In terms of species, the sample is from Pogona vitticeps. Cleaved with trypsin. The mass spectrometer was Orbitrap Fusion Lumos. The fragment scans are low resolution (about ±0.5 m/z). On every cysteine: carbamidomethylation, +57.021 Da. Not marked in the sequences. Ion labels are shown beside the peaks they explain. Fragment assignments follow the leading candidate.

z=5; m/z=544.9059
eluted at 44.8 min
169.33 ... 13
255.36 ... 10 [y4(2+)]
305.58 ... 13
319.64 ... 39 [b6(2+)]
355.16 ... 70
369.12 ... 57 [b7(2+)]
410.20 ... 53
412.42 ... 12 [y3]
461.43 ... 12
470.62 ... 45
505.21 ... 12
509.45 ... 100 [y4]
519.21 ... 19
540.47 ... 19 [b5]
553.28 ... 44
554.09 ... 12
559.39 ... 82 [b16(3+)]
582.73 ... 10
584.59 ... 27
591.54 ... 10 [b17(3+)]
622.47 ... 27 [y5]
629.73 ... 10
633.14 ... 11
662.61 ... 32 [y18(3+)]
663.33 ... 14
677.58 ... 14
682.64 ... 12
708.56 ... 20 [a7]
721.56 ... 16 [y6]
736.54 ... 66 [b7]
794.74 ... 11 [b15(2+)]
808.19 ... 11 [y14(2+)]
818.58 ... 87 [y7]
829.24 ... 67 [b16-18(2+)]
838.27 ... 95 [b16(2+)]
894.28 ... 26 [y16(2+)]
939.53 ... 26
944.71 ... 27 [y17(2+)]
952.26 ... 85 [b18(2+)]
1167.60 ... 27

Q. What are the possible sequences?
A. SKRPAPVPTATPRIDSPMPVIPHQK
Chance of being right: 0.99
Not ruled out: none in contention

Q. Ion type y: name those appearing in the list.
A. y3, y4, y5, y6, y7, y14, y16, y17 and y18.